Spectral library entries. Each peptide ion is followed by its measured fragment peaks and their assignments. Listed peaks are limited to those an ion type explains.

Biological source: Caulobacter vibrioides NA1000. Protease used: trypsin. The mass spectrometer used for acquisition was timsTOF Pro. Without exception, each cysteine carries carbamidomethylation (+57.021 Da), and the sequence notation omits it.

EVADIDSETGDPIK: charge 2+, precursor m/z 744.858
1. 201.12 | 9 = a2+
2. 229.12 | 38 = b2+
3. 260.20 | 8 = y2+
4. 357.25 | 11 = y3+
5. 397.17 | 79 = b4-H2O+
6. 415.18 | 78 = b4+
7. 500.27 | 23 = a5+
8. 528.27 | 21 = b5+
9. 529.30 | 36 = y5+
10. 630.35 | 79 = y6+
11. 630.81 | 11 = y12++
12. 643.28 | 17 = b6+
13. 712.32 | 14 = b7-H2O+
14. 759.39 | 24 = y7+
15. 846.42 | 49 = y8+
16. 943.42 | 8 = y9-H2O+
17. 961.45 | 100 = y9+
18. 1074.53 | 11 = y10+
19. 1189.55 | 10 = y11+
20. 1260.58 | 17 = y12+
Probability: 99%